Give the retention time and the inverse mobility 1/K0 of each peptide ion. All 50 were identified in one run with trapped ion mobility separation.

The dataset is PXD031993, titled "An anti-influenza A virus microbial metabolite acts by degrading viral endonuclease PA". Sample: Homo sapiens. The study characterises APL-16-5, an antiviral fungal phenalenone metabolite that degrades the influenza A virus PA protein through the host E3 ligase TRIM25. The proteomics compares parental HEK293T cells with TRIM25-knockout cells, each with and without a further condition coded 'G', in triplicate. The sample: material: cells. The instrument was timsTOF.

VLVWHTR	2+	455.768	22.2	0.841
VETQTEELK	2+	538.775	10.6	0.885
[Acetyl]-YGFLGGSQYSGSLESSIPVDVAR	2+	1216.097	81.7	1.327
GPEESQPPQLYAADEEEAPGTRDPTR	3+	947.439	32.4	0.983
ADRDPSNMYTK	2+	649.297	8.8	0.951
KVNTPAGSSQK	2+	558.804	6.1	0.867
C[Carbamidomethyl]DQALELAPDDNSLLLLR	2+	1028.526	77.0	1.211
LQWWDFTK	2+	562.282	68.2	0.869
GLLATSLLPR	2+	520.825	61.7	0.909
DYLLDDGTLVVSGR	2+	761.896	60.6	1.058
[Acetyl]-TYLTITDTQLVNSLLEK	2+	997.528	81.5	1.219
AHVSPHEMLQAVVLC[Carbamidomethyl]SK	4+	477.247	44.3	0.817
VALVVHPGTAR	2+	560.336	20.0	0.920
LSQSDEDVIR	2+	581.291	19.4	0.894
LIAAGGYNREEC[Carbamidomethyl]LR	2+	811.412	23.1	1.152
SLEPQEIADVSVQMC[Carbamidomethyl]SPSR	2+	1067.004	56.8	1.216
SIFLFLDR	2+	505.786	76.4	0.862
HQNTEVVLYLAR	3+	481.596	40.4	0.805
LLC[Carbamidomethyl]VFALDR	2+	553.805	63.6	0.910
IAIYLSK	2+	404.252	35.1	0.767
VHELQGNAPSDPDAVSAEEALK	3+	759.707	33.7	1.002
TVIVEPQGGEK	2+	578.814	17.4	0.913
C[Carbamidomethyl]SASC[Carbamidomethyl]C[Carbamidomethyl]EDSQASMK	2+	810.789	7.6	1.052
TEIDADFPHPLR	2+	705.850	41.9	1.014
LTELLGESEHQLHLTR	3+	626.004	42.9	0.924
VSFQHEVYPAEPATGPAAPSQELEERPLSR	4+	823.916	44.1	1.084
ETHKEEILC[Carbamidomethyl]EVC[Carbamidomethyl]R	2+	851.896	21.2	1.077
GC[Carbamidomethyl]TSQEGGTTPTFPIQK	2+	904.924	33.7	1.098
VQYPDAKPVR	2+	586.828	12.6	0.939
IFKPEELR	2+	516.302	23.7	0.888
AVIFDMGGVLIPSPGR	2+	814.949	80.3	1.059
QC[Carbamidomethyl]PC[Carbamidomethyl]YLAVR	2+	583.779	28.8	0.920
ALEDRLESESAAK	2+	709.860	17.5	1.008
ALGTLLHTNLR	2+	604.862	38.4	0.975
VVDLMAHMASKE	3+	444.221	34.3	0.767
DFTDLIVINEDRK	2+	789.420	60.4	1.071
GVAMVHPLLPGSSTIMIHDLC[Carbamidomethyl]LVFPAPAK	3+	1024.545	82.8	1.269
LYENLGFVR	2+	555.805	48.2	0.907
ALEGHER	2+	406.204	2.4	0.790
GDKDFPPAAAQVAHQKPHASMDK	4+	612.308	17.4	0.897
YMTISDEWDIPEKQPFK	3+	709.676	59.6	0.950
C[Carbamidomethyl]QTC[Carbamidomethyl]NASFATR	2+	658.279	12.1	0.940
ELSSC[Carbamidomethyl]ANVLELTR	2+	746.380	49.4	1.019
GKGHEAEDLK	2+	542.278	3.4	0.870
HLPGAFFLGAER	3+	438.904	52.4	0.790
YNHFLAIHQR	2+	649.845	17.0	0.981
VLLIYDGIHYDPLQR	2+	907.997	66.9	1.197
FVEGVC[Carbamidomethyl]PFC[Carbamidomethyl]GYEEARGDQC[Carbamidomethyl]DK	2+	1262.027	44.0	1.308
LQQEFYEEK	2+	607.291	22.8	0.931
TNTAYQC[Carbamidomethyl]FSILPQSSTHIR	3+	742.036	50.3	0.996